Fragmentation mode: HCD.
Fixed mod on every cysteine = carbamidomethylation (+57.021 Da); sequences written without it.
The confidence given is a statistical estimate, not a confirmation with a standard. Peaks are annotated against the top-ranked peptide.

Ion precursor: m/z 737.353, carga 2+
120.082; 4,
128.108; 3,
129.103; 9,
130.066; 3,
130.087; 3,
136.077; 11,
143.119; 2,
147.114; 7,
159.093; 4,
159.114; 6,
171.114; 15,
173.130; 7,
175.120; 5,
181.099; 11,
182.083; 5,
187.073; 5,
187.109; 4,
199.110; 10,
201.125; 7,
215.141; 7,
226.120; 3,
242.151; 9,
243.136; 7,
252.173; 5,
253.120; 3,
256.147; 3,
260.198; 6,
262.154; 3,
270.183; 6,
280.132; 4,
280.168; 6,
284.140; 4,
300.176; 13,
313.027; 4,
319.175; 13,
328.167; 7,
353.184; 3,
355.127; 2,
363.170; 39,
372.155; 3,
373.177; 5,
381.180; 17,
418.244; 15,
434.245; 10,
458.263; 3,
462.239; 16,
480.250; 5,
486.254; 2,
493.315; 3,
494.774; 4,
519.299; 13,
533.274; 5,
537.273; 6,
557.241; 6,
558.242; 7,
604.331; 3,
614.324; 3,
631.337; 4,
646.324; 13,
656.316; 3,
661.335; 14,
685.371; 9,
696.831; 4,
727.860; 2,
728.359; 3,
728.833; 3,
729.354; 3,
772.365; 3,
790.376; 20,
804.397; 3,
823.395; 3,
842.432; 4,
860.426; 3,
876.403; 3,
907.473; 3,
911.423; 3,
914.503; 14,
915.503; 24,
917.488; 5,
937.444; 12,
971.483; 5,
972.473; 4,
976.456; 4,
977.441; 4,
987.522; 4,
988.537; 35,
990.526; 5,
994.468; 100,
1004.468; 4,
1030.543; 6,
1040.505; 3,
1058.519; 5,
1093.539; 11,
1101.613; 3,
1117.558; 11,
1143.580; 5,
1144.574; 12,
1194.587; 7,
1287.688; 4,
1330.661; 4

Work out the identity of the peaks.
| m/z | ion |
|---|---|
| 120.082 | Imm-F |
| 171.114 | PT-CO internal |
| 173.130 | TV-CO internal |
| 175.120 | y1 |
| 181.099 | PT-H2O internal |
| 199.110 | PT internal |
| 201.125 | TV internal |
| 262.154 | y2 |
| 280.132 | b3 |
| 319.175 | y3 |
| 353.184 | a4 |
| 363.170 | b4-H2O |
| 381.180 | b4 |
| 418.244 | y4 |
| 462.239 | b5-H2O |
| 480.250 | b5 |
| 533.274 | y5 |
| 537.273 | b6 |
| 646.324 | y12++ |
| 661.335 | y6 |
| 728.359 | prec-H2O++ |
| 772.365 | y7-H2O |
| 790.376 | y7 |
| 937.444 | y8 |
| 976.456 | y9-H2O |
| 977.441 | y9-NH3 |
| 994.468 | y9 |
| 1093.539 | y10 |
| 1194.587 | y11 |

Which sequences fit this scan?
1. [-17.0265]-QAPTVGFEQDVGSR (0.90)

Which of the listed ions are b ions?
b3, b4, b5 and b6.

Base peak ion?
The peak at m/z 994.468 is assigned to y9, which represents the last 9 residues (GFEQDVGSR), charge 1+.

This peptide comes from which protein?
CMP-N-acetylneuraminate-beta-galactosamide-alpha-2,3-sialyltransferase 2 (ST3GAL2, Q16842), residues 181 to 194.